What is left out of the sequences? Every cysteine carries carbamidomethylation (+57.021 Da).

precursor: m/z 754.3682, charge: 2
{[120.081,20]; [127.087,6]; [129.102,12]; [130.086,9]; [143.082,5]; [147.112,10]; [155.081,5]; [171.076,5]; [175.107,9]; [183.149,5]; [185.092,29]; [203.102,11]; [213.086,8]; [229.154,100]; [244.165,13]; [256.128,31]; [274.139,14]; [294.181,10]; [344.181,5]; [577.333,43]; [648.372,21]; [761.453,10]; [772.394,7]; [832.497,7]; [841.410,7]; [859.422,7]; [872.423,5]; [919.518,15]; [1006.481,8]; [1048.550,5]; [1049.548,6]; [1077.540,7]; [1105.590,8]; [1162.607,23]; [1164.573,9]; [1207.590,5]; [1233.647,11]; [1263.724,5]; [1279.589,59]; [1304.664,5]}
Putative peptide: NVRTATESFASDPI (confidence 85%); alternatively another sequence or form (confidence 15%)
Chemical formula: C64H102N18O24 | Precursor error: -6.4 ppm | Matched intensity: 47% | Bond coverage: 6 of 13 | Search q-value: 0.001 | From protein: Pyruvate kinase PKM (PKM, P14618) | Species: Homo sapiens | Order not shown by the fragments: N1-E7, P13-I14
Annotation: 120.08 is Imm-F, 229.15 is y2, 256.13 is int(TAT-H2O), 274.14 is int(TAT), 344.18 is y3, 772.39 is b7, 841.41 is b8-H2O, 859.42 is b8, 1006.48 is b9, 1077.54 is b10, 1164.57 is b11, 1279.59 is b12

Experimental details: Species: Homo sapiens. Sample details: material: brain; extract: sarkosyl-insoluble fraction; method: label-free LC-MS/MS, Q Exactive Plus. Enzymatic digestion was performed using trypsin. Ion dissociation was performed by HCD.